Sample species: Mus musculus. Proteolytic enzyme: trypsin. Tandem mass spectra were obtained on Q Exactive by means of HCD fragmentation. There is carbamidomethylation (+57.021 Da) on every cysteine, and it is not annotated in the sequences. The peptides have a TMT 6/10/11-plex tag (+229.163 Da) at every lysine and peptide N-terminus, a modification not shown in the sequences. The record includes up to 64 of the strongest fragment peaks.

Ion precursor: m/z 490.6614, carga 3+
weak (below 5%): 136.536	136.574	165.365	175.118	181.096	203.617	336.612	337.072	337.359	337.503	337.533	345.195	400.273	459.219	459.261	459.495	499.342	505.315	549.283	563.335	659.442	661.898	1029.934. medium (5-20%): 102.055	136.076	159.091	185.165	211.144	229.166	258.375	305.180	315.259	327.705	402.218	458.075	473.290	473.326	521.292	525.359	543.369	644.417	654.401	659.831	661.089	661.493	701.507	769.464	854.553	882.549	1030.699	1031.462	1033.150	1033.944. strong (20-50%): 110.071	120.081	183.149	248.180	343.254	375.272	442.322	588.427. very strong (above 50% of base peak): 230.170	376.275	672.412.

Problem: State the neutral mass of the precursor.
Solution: Mass (neutral) 1468.962 Da, computed as (m/z − 1.00728) × 3.

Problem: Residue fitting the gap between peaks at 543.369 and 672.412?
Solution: The separation is 129.043, consistent with glutamate (E) at residue mass 129.043.

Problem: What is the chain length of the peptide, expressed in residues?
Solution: A total of 9 residues.

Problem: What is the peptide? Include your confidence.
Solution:
* LVTEPLVLK: 0.99

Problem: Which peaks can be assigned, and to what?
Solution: 102.055 -> imm E | 183.149 -> internal PL-CO | 211.144 -> internal PL | 230.170 -> whole tag | 315.259 -> a1 | 343.254 -> b1 | 376.275 -> y1 | 442.322 -> b2 | 525.359 -> b3-H2O | 543.369 -> b3 | 588.427 -> y3 | 644.417 -> a4 | 654.401 -> b4-H2O | 672.412 -> b4 | 701.507 -> y4 | 769.464 -> b5 | 854.553 -> a6 | 882.549 -> b6